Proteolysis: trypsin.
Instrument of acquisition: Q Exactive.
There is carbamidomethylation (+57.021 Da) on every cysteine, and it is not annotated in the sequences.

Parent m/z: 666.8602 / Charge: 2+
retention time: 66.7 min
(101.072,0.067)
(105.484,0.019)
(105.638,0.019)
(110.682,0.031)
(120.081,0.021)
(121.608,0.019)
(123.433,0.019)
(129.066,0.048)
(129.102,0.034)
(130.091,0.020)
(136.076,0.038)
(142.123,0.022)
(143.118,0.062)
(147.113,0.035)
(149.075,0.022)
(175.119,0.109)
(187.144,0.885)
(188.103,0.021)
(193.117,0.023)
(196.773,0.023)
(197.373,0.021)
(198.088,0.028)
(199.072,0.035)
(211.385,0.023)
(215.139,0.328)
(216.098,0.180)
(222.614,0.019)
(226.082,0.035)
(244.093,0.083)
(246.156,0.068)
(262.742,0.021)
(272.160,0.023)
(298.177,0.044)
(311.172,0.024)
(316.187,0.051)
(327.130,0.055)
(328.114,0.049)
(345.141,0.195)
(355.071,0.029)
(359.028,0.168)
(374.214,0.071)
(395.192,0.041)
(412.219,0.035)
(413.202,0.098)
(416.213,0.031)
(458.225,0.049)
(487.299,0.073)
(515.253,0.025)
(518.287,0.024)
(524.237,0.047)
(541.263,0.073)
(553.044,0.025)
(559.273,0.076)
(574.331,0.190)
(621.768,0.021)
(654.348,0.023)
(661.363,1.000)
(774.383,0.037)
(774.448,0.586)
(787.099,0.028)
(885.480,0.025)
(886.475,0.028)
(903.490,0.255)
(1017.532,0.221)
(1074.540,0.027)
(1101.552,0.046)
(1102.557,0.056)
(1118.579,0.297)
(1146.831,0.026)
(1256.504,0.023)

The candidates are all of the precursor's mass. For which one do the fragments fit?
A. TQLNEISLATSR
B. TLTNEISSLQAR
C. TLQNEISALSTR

Candidate B, TLTNEISSLQAR. Series b and y, matched ions: 2 for A, 13 for B and 4 for C.

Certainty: 99%
Peak identities:
imm(Q)	101.072
y1	175.119
a2	187.144
TN-CO internal	188.103
TN-H2O internal	198.088
b2	215.139
TN internal	216.098
NE-H2O internal	226.082
NE internal	244.093
y2	246.156
b3-H2O	298.177
b3	316.187
TNE-H2O internal	327.130
TNE internal	345.141
y3	374.214
b4-H2O	412.219
b4-NH3	413.202
SSLQ internal	416.213
LTNE internal	458.225
y4	487.299
b5-H2O	541.263
b5	559.273
y5	574.331
b6-H2O	654.348
y6	661.363
y7	774.448
y8-H2O	885.480
y8	903.490
y9	1017.532
y10-NH3	1101.552
y10-NH3 M+1	1102.557
y10	1118.579